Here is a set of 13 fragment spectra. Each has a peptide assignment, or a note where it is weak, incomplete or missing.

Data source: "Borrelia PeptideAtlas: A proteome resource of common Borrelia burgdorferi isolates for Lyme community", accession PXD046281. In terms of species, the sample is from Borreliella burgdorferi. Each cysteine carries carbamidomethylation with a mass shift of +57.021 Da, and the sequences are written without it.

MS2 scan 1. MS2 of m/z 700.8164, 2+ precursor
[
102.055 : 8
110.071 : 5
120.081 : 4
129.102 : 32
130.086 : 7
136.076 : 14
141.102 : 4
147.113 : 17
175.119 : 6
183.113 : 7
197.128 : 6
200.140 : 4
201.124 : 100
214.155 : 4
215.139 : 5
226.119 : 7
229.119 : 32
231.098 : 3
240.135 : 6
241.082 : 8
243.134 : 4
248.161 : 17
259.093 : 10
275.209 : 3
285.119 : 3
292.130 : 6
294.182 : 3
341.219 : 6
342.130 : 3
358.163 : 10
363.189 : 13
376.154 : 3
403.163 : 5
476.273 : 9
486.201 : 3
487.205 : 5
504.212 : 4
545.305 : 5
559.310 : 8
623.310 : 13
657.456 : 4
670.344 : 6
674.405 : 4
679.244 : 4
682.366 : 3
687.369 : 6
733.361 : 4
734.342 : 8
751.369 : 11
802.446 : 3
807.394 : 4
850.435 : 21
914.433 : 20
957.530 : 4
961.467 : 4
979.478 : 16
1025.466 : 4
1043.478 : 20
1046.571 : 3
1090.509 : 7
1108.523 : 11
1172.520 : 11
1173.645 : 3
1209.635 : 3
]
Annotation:
  102.06 imm E
  129.10 y1-18
  130.09 y1-17
  136.08 imm Y
  147.11 y1
  201.12 a2
  215.14 internal-LE-28
  229.12 b2
  231.10 internal-EE-28
  241.08 internal-EE-18
  243.13 internal-LE
  248.16 y2
  259.09 internal-EE
  292.13 internal-YQ
  358.16 b3
  363.19 y3
  376.15 internal-M[Oxidation]ID
  476.27 y4
  487.21 b4
  504.21 internal-QM[Oxidation]ID
  559.31 y5-64
  623.31 y5
  687.37 y6-64
  733.36 y6-18
  734.34 y6-17
  751.37 y6
  850.44 y7-64
  914.43 y7
  979.48 y8-64
  1025.47 y8-18
  1043.48 y8
  1108.52 y9-64
  1172.52 y9
Top hit: DLEEYQM[Oxidation]IDTK
Estimated probability: 0.99
Calculated mass: 1399.6177 Da; Order not fixed by the main ion series: D1-L2

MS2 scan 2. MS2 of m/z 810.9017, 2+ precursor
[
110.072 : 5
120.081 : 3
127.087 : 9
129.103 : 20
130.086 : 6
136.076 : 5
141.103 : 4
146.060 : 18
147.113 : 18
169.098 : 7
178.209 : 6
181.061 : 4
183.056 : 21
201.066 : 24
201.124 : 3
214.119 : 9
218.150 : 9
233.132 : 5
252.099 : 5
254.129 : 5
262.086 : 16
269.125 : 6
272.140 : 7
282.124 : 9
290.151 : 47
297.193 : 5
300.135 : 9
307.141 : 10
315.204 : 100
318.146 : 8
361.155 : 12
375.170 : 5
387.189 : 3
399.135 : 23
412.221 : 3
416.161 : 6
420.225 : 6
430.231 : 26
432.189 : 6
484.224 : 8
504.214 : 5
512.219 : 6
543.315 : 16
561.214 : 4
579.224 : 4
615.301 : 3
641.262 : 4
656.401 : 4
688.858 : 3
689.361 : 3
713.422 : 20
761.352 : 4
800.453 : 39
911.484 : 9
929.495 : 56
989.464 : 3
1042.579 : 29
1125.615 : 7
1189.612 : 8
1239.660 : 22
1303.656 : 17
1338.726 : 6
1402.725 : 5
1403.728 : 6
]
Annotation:
  129.10 y1-18
  130.09 y1-17
  147.11 y1
  201.12 y2-17
  218.15 y2
  297.19 y3-18
  315.20 y3
  412.22 y4-18
  430.23 y4
  543.32 y5
  656.40 y6
  713.42 y7
Top hit: [Acetyl]-S[Phospho]IDEIINGIIN[Deamidated]PAK via the M+1 peak
Estimated probability: 0.90
Calculated mass: 1618.7855 Da; Order not fixed by the main ion series: S1-N7

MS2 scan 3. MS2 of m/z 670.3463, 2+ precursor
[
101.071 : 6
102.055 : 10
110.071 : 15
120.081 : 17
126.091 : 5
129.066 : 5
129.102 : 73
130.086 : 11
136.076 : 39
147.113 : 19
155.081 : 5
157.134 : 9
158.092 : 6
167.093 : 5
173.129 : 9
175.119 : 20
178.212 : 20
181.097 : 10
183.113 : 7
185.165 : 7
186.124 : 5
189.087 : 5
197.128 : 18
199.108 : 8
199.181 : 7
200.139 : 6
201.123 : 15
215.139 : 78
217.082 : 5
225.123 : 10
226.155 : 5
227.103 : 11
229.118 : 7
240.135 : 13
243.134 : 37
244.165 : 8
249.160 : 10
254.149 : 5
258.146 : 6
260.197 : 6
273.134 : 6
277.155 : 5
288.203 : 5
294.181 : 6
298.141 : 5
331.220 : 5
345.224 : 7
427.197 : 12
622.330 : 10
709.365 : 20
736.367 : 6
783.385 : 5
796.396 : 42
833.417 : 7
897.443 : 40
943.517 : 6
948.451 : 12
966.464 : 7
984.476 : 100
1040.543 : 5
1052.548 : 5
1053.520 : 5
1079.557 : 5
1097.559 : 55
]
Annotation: no ion series assigned
Top hit: no reliable match

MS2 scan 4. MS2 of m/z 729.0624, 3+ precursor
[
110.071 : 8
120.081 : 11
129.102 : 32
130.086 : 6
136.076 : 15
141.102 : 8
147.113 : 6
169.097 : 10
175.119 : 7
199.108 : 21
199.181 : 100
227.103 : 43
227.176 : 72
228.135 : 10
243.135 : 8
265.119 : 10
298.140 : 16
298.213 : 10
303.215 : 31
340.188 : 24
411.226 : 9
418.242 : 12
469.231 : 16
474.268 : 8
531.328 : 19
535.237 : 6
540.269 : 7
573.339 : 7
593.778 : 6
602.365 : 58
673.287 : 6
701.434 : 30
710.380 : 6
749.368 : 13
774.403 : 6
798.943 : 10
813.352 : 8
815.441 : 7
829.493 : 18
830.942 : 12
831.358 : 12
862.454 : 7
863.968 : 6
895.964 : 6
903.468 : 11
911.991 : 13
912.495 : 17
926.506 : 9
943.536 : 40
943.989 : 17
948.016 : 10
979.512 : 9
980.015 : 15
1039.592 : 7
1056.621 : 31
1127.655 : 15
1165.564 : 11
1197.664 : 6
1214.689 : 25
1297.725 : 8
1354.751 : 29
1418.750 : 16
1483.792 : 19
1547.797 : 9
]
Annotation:
  129.10 y1-18
  130.09 y1-17
  141.10 internal-AP-28
  147.11 y1
  169.10 internal-AP
  199.11 internal-PE-28
  199.18 a2
  227.10 internal-PE
  227.18 b2
  228.14 internal-LN
  243.14 internal-EL
  298.14 internal-APE
  298.21 b3
  303.22 y2
  340.19 internal-PEL
  411.23 internal-IAPE
  418.24 y3
  469.23 internal-PELE
  531.33 y4
  602.37 y5
  673.29 internal-PELEGM[Oxidation]
  701.43 y6
  774.40 y14^2
  798.94 y15-64^2
  829.49 y7
  830.94 y15^2
  911.99 y17-64^2
  912.50 y17-64^2 M+1
  926.51 y8-17
  943.54 y8
  943.99 y17^2
  979.51 y18^2
  980.02 y18^2 M+1
  1039.59 y9-17
  1056.62 y9
  1127.66 y10
  1197.66 y11-17
  1214.69 y11
  1297.73 y12-64
  1354.75 y13-64
  1418.75 y13
  1483.79 y14-64
  1547.80 y14
Top hit: IIAPELEGM[Oxidation]SALNQVAIDRK via the M+1 peak
Estimated probability: 0.99
Calculated mass: 2183.1620 Da; Order not fixed by the main ion series: P4-E5, G8-M9

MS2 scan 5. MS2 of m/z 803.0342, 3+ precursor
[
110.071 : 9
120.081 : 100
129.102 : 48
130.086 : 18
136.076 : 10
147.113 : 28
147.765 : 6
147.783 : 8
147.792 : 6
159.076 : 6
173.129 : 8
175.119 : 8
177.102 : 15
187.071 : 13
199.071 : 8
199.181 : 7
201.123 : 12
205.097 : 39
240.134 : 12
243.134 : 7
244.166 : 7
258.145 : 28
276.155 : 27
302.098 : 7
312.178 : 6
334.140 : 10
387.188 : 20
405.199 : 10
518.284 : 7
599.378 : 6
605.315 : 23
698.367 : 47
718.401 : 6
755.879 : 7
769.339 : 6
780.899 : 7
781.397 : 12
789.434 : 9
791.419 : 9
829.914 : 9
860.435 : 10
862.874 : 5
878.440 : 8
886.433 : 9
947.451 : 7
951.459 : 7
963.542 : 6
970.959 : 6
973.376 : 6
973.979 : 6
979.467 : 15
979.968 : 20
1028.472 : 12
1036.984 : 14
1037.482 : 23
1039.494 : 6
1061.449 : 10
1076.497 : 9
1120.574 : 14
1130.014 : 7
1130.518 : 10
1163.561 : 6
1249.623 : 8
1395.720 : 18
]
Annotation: no ion series assigned
Top hit: unknown

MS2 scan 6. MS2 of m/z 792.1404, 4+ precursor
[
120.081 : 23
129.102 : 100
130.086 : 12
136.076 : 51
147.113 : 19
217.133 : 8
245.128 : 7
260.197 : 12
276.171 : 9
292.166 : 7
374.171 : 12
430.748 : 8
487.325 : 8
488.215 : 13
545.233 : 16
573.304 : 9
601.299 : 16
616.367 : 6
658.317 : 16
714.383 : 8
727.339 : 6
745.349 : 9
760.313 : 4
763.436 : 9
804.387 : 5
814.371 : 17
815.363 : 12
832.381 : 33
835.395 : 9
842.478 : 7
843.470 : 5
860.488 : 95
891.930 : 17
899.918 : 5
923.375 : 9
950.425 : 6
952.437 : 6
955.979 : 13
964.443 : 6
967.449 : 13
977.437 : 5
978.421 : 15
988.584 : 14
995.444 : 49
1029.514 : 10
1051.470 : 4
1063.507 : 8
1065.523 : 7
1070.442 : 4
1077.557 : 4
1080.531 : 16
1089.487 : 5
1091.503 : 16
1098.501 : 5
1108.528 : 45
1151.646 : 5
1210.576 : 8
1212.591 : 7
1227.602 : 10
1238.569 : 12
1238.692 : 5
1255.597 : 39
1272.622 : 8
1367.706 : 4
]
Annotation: no ion series assigned
Top hit: unknown

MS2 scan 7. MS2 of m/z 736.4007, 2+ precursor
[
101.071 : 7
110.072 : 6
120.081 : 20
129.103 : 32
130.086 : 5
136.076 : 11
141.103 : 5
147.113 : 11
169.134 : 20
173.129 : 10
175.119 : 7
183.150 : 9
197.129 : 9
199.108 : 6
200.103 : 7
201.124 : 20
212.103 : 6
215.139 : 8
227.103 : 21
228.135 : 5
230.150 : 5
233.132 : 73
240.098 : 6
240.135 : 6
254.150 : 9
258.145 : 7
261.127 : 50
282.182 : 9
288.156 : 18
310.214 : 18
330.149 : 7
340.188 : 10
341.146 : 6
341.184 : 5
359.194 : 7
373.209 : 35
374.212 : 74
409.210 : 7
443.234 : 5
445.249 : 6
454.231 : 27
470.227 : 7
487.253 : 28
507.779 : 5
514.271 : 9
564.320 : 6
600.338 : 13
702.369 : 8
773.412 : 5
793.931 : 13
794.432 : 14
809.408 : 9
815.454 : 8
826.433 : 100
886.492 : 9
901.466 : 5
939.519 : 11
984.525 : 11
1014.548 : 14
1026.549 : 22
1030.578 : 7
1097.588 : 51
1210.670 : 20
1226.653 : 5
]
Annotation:
  129.10 y1-18
  130.09 y1-17
  147.11 y1
  173.13 internal-SI-28
  197.13 b2-64
  199.11 internal-PE-28
  201.12 internal-SI
  212.10 internal-NP
  227.10 internal-PE
  228.14 internal-IN
  233.13 a2
  258.15 y2-18
  261.13 b2
  310.21 b3-64
  340.19 internal-IPE
  341.15 internal-NPE
  373.21 y3
  374.21 b3
  445.25 b4
  454.23 internal-PEIN
  470.23 y4-17
  487.25 y4
  514.27 b5-18
  600.34 y5
  809.41 y7-17
  826.43 y7
  939.52 y8
  1026.55 y9
  1097.59 y10
  1210.67 y11
Top hit: M[Oxidation]LIASIPEINPEK via the M+1 peak
Estimated probability: 0.99
Calculated mass: 1469.7800 Da; Order not fixed by the main ion series: M1-L2, P7-E8, P11-E12

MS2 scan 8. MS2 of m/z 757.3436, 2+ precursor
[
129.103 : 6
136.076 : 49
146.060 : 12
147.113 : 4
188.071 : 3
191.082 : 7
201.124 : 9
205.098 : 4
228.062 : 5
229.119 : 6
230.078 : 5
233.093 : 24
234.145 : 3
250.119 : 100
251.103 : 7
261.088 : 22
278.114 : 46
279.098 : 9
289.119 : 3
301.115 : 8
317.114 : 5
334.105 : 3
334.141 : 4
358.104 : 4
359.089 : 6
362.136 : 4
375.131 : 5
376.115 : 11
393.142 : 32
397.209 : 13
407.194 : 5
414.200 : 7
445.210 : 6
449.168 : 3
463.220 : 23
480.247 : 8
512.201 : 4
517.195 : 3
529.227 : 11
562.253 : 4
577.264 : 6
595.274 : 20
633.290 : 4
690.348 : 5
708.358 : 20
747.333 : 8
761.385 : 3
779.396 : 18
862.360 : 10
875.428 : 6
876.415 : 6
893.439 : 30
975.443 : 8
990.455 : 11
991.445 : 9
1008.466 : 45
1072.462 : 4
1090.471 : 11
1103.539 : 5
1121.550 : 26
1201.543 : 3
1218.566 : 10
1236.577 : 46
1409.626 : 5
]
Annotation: no ion series assigned
Top hit: unidentified

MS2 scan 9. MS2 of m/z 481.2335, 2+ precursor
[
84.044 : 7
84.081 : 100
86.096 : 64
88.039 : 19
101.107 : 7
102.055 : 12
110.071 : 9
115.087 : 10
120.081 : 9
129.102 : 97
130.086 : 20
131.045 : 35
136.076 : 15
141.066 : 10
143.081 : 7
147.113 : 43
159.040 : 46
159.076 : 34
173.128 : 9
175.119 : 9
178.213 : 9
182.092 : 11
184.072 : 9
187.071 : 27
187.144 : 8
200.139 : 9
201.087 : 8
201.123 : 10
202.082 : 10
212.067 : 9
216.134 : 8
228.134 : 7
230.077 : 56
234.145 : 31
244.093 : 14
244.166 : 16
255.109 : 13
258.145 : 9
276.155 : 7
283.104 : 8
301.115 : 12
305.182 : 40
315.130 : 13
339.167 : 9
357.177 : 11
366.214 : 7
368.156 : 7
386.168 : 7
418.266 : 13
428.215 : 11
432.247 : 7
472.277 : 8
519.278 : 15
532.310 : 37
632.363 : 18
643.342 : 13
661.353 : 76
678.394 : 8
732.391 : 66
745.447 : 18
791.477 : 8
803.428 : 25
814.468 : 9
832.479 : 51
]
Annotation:
  84.04 imm E-18
  84.08 imm K-17
  86.10 imm L/I
  88.04 imm D
  101.11 imm K
  102.06 imm E
  129.10 y1-18
  130.09 y1-17
  147.11 y1
  201.09 a2
  201.12 y4-17^2
  216.13 y2-18
  234.15 y2
  258.15 y5-17^2
  305.18 y3
  315.13 internal-AEN
  339.17 internal-ENI-18
  357.18 internal-ENI
  386.17 internal-AAEN
  418.27 y4
  428.22 internal-AENI
  532.31 y5
  643.34 y6-18
  661.35 y6
  732.39 y7
  803.43 y8
Top hit: [Acetyl]-DAAENIASK via the M+1 peak
Estimated probability: 0.90
Calculated mass: 959.4560 Da; Order not fixed by the main ion series: none

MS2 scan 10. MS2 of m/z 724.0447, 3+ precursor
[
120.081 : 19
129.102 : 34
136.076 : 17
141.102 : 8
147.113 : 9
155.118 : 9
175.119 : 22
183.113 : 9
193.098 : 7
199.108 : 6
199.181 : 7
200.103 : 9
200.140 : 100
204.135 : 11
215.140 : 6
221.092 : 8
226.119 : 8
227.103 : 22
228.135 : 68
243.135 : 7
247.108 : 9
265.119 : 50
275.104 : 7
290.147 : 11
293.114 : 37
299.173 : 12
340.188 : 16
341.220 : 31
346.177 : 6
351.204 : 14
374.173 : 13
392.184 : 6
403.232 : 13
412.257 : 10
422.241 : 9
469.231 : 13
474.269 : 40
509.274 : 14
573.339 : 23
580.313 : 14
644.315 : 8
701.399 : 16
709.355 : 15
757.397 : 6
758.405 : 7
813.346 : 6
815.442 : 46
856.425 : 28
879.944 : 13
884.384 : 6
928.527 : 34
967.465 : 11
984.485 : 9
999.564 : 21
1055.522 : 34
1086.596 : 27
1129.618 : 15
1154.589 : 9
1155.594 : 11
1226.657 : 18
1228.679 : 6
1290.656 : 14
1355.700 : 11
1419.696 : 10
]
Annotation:
  175.12 y1
  199.11 internal-PE-28
  200.14 a2
  215.14 internal-EL-28
  227.10 internal-PE
  228.14 b2
  243.14 internal-EL
  290.15 y2
  299.17 internal-ALN
  340.19 internal-PEL
  341.22 b3
  351.20 y6^2
  403.23 y3
  412.26 b4
  469.23 internal-PELE
  474.27 y4
  573.34 y5
  701.40 y6
  815.44 y7
  879.94 y16^2
  928.53 y8
  999.56 y9
  1086.60 y10
  1226.66 y12-64
  1290.66 y12
  1355.70 b13
  1419.70 y13
Top hit: NIIAPELEGM[Oxidation]SALNQVAIDR
Estimated probability: 0.99
Calculated mass: 2169.1100 Da; Order not fixed by the main ion series: N1-I2, P5-L7, G9-M10

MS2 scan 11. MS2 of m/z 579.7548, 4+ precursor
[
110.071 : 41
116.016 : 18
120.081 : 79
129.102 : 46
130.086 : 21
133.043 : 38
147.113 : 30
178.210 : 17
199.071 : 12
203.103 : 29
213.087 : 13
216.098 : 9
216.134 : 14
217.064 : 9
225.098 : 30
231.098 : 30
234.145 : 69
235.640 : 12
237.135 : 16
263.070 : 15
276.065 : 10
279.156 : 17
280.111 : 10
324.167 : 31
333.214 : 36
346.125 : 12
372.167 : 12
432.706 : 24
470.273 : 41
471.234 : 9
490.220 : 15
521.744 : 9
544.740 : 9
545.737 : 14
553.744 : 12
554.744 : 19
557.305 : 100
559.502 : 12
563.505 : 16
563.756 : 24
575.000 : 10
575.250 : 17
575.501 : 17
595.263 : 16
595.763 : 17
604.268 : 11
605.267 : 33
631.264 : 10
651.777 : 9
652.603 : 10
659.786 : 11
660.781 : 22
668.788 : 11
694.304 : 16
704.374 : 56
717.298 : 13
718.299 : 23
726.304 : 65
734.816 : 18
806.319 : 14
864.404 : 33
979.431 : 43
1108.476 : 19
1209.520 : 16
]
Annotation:
  110.07 imm H
  120.08 imm F
  129.10 y1-18
  130.09 y1-17
  133.04 imm C(cam)
  147.11 y1
  199.07 b2-64
  203.10 internal-TE-28
  213.09 internal-TE-18
  216.10 internal-NT
  216.13 y2-18
  225.10 internal-SH
  231.10 internal-TE
  234.15 y2
  235.64 y4^2
  237.14 internal-HV
  263.07 b2
  276.07 internal-DC
  279.16 y5^2
  324.17 internal-SHV
  333.21 y3
  346.13 internal-TED
  372.17 internal-FSH
  432.71 y7^2
  470.27 y4
  471.23 internal-FSHV
  490.22 y8^2
  544.74 b9-18^2
  545.74 y9-18^2
  553.74 b9^2
  554.74 y9^2
  557.31 y5
  563.51 p-64^4
  563.76 p-64^4 M+1
  575.00 p-18^4
  575.25 p-17^4
  575.50 p-17^4 M+1
  595.26 b10-18^2
  595.76 b10-18^2 M+1
  604.27 b10^2
  605.27 y10^2
  659.79 b11-18^2
  660.78 y11-18^2
  668.79 b11^2
  704.37 y6
  717.30 b12-18^2
  726.30 b12^2
  806.32 b13^2
  864.40 y7
  979.43 y8
  1108.48 y9
  1209.52 y10
Top hit: M[Oxidation]DNKKENTETEDCFSHVSK via the M+1 peak
Estimated probability: 0.99
Calculated mass: 2313.9842 Da; Order not fixed by the main ion series: M1-D2, N3-E9

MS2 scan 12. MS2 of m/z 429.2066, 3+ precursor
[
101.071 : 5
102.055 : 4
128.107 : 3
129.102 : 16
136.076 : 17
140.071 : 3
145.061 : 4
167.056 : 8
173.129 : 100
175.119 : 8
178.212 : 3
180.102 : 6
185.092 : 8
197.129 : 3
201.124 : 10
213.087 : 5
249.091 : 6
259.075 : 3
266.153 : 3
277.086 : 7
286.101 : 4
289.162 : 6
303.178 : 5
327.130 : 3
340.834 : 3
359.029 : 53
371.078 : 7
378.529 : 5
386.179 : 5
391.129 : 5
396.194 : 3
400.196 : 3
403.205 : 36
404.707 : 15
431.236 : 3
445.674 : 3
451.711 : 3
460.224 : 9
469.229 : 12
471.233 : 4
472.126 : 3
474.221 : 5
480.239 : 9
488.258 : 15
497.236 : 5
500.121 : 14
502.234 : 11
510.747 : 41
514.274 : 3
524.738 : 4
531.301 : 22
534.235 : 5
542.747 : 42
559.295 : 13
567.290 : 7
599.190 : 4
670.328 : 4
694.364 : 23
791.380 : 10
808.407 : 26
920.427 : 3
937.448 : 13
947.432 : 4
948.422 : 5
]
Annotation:
  102.06 imm E
  136.08 imm Y
  173.13 a2
  175.12 y1
  201.12 b2
  249.09 internal-M[Oxidation]E-28
  259.08 internal-M[Oxidation]E-18
  266.15 y4^2
  277.09 internal-M[Oxidation]E
  289.16 y2
  386.18 y3-17
  391.13 internal-M[Oxidation]EN
  396.19 y6-17^2
  403.21 y3
  404.71 y6^2
  460.22 y7-18^2
  469.23 y7^2
  510.75 y8-64^2
  514.27 y4-17
  531.30 y4
  534.24 y8-17^2
  542.75 y8^2
  694.36 y5
  791.38 y6-17
  808.41 y6
  920.43 y7-17
  937.45 y7
Top hit: SLM[Oxidation]ENYKNNR via the M+1 peak
Estimated probability: 0.99
Calculated mass: 1283.5928 Da; Order not fixed by the main ion series: S1-L2

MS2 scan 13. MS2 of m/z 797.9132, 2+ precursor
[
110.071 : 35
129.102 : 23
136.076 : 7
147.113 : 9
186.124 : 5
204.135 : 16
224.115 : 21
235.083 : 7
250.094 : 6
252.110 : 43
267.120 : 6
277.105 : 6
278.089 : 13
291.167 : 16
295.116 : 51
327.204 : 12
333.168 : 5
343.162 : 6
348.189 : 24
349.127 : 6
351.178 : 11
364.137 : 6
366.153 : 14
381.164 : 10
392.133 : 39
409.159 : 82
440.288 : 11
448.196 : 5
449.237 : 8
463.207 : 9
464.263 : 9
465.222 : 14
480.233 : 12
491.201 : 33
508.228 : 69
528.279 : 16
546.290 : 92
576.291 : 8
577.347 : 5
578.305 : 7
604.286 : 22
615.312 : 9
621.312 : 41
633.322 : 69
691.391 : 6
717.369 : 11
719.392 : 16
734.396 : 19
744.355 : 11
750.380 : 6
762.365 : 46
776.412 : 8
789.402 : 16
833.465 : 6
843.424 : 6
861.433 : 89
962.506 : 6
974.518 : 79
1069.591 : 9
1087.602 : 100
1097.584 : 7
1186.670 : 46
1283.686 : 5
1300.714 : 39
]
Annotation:
  110.07 imm H
  129.10 y1-18
  147.11 y1
  186.12 y2-18
  204.14 y2
  224.12 internal-HN-28
  252.11 internal-HN
  291.17 y3
  327.20 internal-NVL
  343.16 internal-SPTG
  348.19 y4
  351.18 internal-HNV
  440.29 internal-NVLI
  449.24 y5
  464.26 internal-HNVL
  528.28 y6-18
  546.29 y6
  615.31 y7-18
  633.32 y7
  719.39 y14^2
  744.36 y8-18
  762.37 y8
  789.40 p-17^2
  843.42 y9-18
  861.43 y9
  962.51 b8
  974.52 y10
  1069.59 y11-18
  1087.60 y11
  1186.67 y12
  1283.69 y13-17
  1300.71 y13
Top hit: [Acetyl]-N[Deamidated]HNVLIVESPTGSGK
Estimated probability: 0.99
Calculated mass: 1593.7999 Da; Order not fixed by the main ion series: none